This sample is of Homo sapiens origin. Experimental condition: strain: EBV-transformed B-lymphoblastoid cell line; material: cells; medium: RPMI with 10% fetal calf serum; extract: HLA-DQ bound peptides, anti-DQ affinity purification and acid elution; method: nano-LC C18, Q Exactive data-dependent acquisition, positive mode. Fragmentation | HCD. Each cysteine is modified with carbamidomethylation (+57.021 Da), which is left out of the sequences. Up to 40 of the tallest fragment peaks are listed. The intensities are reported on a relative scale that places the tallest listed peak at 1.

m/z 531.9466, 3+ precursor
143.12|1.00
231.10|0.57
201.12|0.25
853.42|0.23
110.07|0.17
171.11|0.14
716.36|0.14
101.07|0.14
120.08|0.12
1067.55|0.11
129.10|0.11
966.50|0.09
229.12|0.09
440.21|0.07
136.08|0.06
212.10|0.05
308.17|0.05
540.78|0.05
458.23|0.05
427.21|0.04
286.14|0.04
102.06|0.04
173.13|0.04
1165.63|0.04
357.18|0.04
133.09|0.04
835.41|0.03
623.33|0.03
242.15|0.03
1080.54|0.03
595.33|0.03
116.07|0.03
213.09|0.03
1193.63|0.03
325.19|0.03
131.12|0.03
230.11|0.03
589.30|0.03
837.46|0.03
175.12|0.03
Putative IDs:
1. GIDLQTIHSRELPD	99%
Error: +1.3 ppm
Explained intensity: 80%
Backbone bonds with an ion: 7 of 13
From protein: Mucolipin-2 (MCOLN2, Q8IZK6)
Position in protein: 229-242
Neutral mass: 1592.818 Da
Order not fixed by the main ion series: G1-I2, L4-Q5, S9-L12, P13-D14
Fragment annotation: 143.12 a2+, 231.10 y2+, 201.12 int(ID-CO), 853.42 y7+, 110.07 imm(H), 171.11 b2+, 716.36 y6+, 101.07 imm(Q), 1067.55 y9+, 966.50 y8+, 229.12 int(ID), 212.10 int(QT-H2O), 458.23 int(DLQT), 427.21 y7++, 286.14 b3+, 102.06 imm(E), 357.18 int(DLQ), 835.41 y7-H2O+, 242.15 int(LQ), 213.09 y2-H2O+, 230.11 int(QT), 589.30 y10-H2O++